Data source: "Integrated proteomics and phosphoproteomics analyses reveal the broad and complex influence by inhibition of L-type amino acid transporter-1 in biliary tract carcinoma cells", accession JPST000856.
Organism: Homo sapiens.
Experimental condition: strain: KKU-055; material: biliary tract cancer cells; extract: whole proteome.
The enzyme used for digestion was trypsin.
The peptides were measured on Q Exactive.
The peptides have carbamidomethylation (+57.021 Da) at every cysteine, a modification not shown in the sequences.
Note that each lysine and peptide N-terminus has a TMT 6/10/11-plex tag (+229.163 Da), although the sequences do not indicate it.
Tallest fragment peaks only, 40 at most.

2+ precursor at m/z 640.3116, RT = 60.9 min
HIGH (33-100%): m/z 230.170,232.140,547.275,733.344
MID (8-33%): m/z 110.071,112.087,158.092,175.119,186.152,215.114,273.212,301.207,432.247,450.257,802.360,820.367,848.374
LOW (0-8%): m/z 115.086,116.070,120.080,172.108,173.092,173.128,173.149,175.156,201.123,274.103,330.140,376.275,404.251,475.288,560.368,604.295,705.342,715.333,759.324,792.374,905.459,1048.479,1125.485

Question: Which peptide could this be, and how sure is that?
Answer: AMN(+0.98)GESLDGR
Confidence: confident, 99%

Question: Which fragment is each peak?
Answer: 175.119 y_1 | 232.140 y_2 | 848.374 y_8 | 301.207 b_1 | 432.247 b_2 | 547.275 b_3 | 604.295 b_4 | 733.344 b_5 | 820.367 b_6 | 1048.479 b_8 | 158.092 y_1-NH3 | 215.114 y_2-NH3 | 330.140 y_3-NH3 | 715.333 b_5-H2O | 802.360 b_6-H2O | 273.212 a_1 | 404.251 a_2 | 705.342 a_5 | 792.374 a_6 | 173.128 internal SL-CO | 201.123 internal SL | 274.103 internal GES | 112.087 R-NH3 immonium | 230.170 tag ion

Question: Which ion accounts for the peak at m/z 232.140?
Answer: m/z 232.140 corresponds to y_2, i.e. the last 2 residues (GR), charge 1+.